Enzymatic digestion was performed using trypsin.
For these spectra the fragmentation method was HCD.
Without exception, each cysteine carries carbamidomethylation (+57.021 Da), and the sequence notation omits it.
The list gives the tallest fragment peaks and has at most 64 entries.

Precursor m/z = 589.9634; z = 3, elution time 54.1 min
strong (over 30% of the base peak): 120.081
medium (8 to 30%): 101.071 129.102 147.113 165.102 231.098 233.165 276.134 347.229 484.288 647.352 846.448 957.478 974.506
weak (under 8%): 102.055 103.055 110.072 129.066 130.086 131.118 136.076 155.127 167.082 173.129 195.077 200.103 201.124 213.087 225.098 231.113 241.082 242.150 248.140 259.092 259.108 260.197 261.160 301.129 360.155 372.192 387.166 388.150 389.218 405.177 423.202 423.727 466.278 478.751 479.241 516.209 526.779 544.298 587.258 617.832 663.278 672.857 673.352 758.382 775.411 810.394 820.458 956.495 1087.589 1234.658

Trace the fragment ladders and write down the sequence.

At charge 3+, a precursor m/z of 589.9634 gives a neutral mass of 1766.868 Da.

Take water plus a proton (19.018) as the start and read the y series from the C-terminus:
y1 147.113: +128.095 = K
y2 260.197: +113.084 = L/I
y3 347.229: +87.032 = S
y4 484.288: +137.059 = H
y5 647.352: +163.064 = Y
y6 775.411: +128.059 = Q
y7 846.448: +71.037 = A
y8 974.506: +128.058 = Q
y9 1087.589: +113.083 = L/I
y10 1234.658: +147.069 = F
Subtracting the last y ion from MH+: 533.22 = an unread stretch

Reading, N- to C-terminus: [533.22]FLQAQYHSLK (unresolved stretches are given as masses). I and L are not distinguished.

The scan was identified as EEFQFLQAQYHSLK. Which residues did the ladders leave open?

533.22 = EEFQ (calculated 533.212)
Calculated mass 1766.863 Da; observed 1766.868 Da.

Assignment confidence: 99%
Annotated peaks: 147.113 y1, 260.197 y2, 347.229 y3, 484.288 y4, 647.352 y5, 775.411 y6, 846.448 y7, 423.727 y7++, 974.506 y8, 1087.589 y9, 544.298 y9++, 1234.658 y10, 617.832 y10++, 259.092 b2, 129.102 y1-H2O, 130.086 y1-NH3, 466.278 y4-H2O, 758.382 y6-NH3, 956.495 y8-H2O, 957.478 y8-NH3, 478.751 y8-H2O++, 479.241 y8-NH3++, 672.857 y11-H2O++, 673.352 y11-NH3++, 241.082 b2-H2O, 388.150 b3-H2O, 516.209 b4-H2O, 663.278 b5-H2O, 102.055 a1, 231.098 a2, 173.129 int. SL-CO, 200.103 int. QA, 201.124 int. SL, 225.098 int. HS, 233.165 int. FL-CO, 242.150 int. LQ, 248.140 int. FQ-CO, 261.160 int. FL, 276.134 int. FQ, 301.129 int. YH, 387.166 int. EFQ-H2O, 389.218 int. QFL, 405.177 int. EFQ, 423.202 int. FQF, 101.071 immonium Q, 110.072 immonium H, 120.081 immonium F, 136.076 immonium Y